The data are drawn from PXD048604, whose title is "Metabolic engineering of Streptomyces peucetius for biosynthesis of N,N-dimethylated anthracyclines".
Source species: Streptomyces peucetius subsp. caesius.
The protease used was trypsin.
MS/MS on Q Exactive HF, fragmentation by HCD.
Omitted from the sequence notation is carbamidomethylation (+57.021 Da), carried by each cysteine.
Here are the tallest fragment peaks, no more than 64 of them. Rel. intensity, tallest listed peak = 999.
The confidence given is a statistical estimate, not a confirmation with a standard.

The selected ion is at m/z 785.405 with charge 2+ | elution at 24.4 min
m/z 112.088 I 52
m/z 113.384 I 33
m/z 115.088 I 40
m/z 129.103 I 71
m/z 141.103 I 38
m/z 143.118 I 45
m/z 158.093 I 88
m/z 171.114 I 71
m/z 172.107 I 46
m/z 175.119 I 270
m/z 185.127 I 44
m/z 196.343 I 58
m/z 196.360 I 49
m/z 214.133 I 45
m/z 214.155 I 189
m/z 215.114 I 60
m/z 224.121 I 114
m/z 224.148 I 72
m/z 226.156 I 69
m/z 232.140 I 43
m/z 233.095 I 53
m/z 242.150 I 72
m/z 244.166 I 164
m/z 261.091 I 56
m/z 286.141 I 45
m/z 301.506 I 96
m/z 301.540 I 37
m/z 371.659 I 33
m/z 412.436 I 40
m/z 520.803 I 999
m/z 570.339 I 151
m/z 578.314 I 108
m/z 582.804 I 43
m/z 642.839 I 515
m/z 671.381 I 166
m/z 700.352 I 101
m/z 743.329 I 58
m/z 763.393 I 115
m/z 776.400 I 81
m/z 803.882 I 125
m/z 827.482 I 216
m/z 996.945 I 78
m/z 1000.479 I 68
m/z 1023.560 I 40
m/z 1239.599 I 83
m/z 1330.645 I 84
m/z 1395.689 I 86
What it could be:
1. VADEDGRGVTPAAVGR	99%
Modified residues: none
Elemental formula: C64H108N22O24
Monoisotopic mass: 1568.7907 Da
Cleavages seen: 10 of 15
Precursor neutral mass: 1568.795 Da
Order taken from the database: V1-A2, G6-R7, G8-V9, P11-A13
Peak assignments: 112.088 Imm-R-NH3; 143.118 a2; 158.093 y1-NH3; 171.114 b2; 175.119 y1; 215.114 y2-NH3; 232.140 y2; 242.150 internal AAV; 286.141 b3; 520.803 y11²⁺; 570.339 y6; 578.314 y12²⁺; 642.839 y13²⁺; 671.381 y7; 700.352 y14²⁺; 743.329 b7; 776.400 parent-H2O²⁺; 827.482 y9; 1000.479 b10; 1023.560 y11-NH3; 1239.599 b13; 1395.689 b15